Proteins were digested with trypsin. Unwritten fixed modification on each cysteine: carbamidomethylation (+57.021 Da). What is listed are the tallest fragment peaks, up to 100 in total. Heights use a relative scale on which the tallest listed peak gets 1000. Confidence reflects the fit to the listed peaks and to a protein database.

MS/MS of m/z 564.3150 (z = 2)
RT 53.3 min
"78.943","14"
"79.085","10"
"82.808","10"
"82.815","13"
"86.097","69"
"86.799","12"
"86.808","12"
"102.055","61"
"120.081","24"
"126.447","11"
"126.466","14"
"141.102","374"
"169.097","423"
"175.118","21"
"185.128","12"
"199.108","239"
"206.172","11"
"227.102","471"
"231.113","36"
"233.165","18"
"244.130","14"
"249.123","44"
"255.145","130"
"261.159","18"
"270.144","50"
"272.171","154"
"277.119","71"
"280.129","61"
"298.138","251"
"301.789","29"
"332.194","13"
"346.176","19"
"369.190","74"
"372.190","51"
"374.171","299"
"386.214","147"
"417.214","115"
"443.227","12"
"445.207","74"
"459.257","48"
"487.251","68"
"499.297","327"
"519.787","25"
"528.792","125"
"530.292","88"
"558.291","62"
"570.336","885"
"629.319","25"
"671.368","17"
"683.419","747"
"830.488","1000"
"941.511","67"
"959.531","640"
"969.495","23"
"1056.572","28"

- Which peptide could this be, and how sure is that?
  APEFLALNPR (0.99)

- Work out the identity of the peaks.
  y7 at 830.488; y5 at 570.336; y6 at 683.419; y8 at 959.531; PE internal at 227.102; b2 at 169.097; a2 at 141.102; y4 at 499.297; PEF internal at 374.171; b3 at 298.138; PE-CO internal at 199.108; y2 at 272.171; y3 at 386.214; y2-NH3 at 255.145; y9²⁺ at 528.792; a4 at 417.214; a5 at 530.292; y3-NH3 at 369.190; b4 at 445.207; EF internal at 277.119; imm. L/I at 86.097; PEFL internal at 487.251; y8-H2O at 941.511; b5 at 558.291; b3-H2O at 280.129; imm. E at 102.055; a3 at 270.144; EF-CO internal at 249.123; y9 at 1056.572; y9-H2O²⁺ at 519.787; imm. F at 120.081; y1 at 175.118; FL-CO internal at 233.165; FL internal at 261.159; FLA internal at 332.194; LA internal at 185.128

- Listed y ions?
  y1, y2, y3, y4, y5, y6, y7, y8 and y9.